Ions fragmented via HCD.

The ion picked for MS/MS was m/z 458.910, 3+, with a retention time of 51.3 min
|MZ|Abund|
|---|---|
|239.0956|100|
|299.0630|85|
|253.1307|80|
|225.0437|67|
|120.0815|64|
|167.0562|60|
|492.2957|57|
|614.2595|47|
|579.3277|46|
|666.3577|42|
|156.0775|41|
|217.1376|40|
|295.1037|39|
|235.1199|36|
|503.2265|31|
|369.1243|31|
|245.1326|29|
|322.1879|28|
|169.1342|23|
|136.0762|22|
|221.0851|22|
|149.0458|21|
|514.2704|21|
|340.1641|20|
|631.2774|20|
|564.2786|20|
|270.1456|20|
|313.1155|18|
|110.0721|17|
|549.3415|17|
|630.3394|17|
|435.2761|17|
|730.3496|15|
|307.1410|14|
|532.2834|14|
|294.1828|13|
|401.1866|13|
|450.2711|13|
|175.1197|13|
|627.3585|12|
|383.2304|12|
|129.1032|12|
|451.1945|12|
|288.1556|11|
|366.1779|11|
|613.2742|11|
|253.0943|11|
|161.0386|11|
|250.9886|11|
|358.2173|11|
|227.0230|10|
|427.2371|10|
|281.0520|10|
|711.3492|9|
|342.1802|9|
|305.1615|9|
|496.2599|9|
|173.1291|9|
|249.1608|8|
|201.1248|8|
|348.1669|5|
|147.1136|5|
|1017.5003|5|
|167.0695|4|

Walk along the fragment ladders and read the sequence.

The precursor at m/z 458.910, charge 3+, has a neutral mass of 1373.708 Da.

The y ladder begins at 19.018 (water plus a proton) and is read from the C-terminus:
y1 156.0775: +137.0597 = H
y2 253.1307: +97.0532 = P
y3 340.1641: +87.0334 = S
y4 503.2265: +163.0624 = Y
y5 631.2774: +128.0509 = Q
y6 730.3496: +99.0722 = V
y 1017.5003: +287.1507 = a gap that could be M + R
Step from the last y ion to MH+: 357.22 = a gap (residues unknown)

Reading from the N-terminal end, the b series starts at a proton (1.007):
b2 245.1326: +244.1253 = a gap that could be F + P, or L/I + M
b3 358.2173: +113.0847 = L/I
b5 532.2834: +174.0661 = a mass that would fit S + S

b 532.2834 plus y 730.3496 differs from the neutral mass plus two protons by 113.09 = L/I

Sequence with mass gaps: <244.1253>L<174.0661>LVQYSPH. Read L as L or I.

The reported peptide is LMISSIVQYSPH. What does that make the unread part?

The gap of 244.1253 is LM, calculated 244.125.
The gap of 174.0661 is SS, calculated 174.064.
Calculated mass 1373.701 Da; observed 1373.708 Da.

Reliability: very high
Interpreted peaks: 110.0721 immonium H, 136.0762 immonium Y, 156.0775 y1+, 217.1376 a2+, 235.1199 y2-H2O+, 245.1326 b2+, 253.1307 y2+, 270.1456 int. ISS-H2O, 288.1556 int. ISS, 307.1410 y5-H2O++, 340.1641 y3+, 358.2173 b3+, 427.2371 b4-H2O+, 503.2265 y4+, 514.2704 b5-H2O+, 532.2834 b5+, 613.2742 y5-H2O+, 614.2595 y5-NH3+, 627.3585 b6-H2O+, 631.2774 y5+, 730.3496 y6+, 1017.5003 y9+